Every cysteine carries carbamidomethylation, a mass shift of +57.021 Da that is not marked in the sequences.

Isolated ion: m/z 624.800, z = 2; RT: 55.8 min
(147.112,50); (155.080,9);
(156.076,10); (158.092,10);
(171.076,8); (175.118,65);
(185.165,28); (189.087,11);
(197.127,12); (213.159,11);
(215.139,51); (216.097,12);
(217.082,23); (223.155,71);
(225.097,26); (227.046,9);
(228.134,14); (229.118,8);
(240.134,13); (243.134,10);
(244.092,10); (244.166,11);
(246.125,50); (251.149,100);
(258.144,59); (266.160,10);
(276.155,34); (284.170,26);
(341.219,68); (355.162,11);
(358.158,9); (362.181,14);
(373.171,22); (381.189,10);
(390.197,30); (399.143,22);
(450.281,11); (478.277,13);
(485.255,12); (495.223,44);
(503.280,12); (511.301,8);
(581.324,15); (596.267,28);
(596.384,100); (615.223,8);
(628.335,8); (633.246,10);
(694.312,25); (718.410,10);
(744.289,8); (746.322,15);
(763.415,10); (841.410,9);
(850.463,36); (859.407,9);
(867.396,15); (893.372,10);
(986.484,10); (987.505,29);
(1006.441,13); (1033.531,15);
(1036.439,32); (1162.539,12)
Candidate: TCHSFIINEK 90%
Mods: only the fixed ones
Elemental formula: C54H85N15O17S
Share of listed intensity explained: 26%
Cleavages seen: 6 of 9
Measured neutral mass: 1247.585 Da
Stretches of unproven order: T1-H3, S4-F5
Identified fragments:
(147.112,50) y1; (155.080,9) ?;
(156.076,10) ?; (158.092,10) ?;
(171.076,8) ?; (175.118,65) ?;
(185.165,28) ?; (189.087,11) ?;
(197.127,12) ?; (213.159,11) ?;
(215.139,51) ?; (216.097,12) ?;
(217.082,23) ?; (223.155,71) ?;
(225.097,26) ?; (227.046,9) ?;
(228.134,14) ?; (229.118,8) ?;
(240.134,13) ?; (243.134,10) ?;
(244.092,10) ?; (244.166,11) ?;
(246.125,50) ?; (251.149,100) ?;
(258.144,59) y2-H2O; (266.160,10) ?;
(276.155,34) y2; (284.170,26) ?;
(341.219,68) IIN internal; (355.162,11) ?;
(358.158,9) ?; (362.181,14) ?;
(373.171,22) y3-NH3; (381.189,10) ?;
(390.197,30) y3; (399.143,22) b3;
(450.281,11) ?; (478.277,13) ?;
(485.255,12) y8-H2O++; (495.223,44) ?;
(503.280,12) y4; (511.301,8) ?;
(581.324,15) ?; (596.267,28) ?;
(596.384,100) ?; (615.223,8) ?;
(628.335,8) ?; (633.246,10) b5;
(694.312,25) ?; (718.410,10) ?;
(744.289,8) ?; (746.322,15) b6;
(763.415,10) ?; (841.410,9) ?;
(850.463,36) y7; (859.407,9) b7;
(867.396,15) ?; (893.372,10) ?;
(986.484,10) ?; (987.505,29) ?;
(1006.441,13) ?; (1033.531,15) ?;
(1036.439,32) ?; (1162.539,12) ?

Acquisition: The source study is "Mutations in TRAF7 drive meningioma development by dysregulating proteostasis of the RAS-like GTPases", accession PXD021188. Derived from Homo sapiens. Sample conditions: material: primary meningeal cells; extract: tryptic digest, total proteome. Enzyme used for proteolysis: trypsin. Which instrument? Q Exactive HF.